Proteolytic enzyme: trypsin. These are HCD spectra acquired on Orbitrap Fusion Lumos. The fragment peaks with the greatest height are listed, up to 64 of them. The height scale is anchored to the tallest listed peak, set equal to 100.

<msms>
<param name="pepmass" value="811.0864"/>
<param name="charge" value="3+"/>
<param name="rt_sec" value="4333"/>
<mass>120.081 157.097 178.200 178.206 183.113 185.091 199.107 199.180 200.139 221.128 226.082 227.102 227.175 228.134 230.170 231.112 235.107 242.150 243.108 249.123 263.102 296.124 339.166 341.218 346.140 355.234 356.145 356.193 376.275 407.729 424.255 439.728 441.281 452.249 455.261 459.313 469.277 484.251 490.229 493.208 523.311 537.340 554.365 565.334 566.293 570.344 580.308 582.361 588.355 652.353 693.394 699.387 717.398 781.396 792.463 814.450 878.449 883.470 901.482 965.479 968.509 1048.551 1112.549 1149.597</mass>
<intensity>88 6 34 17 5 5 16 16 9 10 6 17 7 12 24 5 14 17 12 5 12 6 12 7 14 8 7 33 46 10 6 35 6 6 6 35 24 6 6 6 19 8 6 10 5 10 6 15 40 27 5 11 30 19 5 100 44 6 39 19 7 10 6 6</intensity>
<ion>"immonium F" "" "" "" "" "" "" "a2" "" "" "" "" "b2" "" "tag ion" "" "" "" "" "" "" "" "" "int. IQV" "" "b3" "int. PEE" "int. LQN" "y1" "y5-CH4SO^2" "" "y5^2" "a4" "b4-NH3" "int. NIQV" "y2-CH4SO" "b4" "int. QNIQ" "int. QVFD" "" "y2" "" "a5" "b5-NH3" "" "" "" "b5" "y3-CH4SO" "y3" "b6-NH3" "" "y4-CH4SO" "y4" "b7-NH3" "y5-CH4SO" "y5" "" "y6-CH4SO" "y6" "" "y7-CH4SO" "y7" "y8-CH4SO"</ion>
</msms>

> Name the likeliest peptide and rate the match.
ILQNIQVFDFTFSPEEM(ox)K(tmt) [99%]

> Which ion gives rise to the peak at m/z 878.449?
m/z: 878.449 | Ion: y5 | Description: the last 5 residues (PEEMK), charge 1+

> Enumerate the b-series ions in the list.
b2, b3, b4 and b5.

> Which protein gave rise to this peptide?
Aldo-keto reductase family 1 member A1 (Akr1a1, Q9JII6), residues 270 to 287.

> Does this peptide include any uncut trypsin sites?
None present.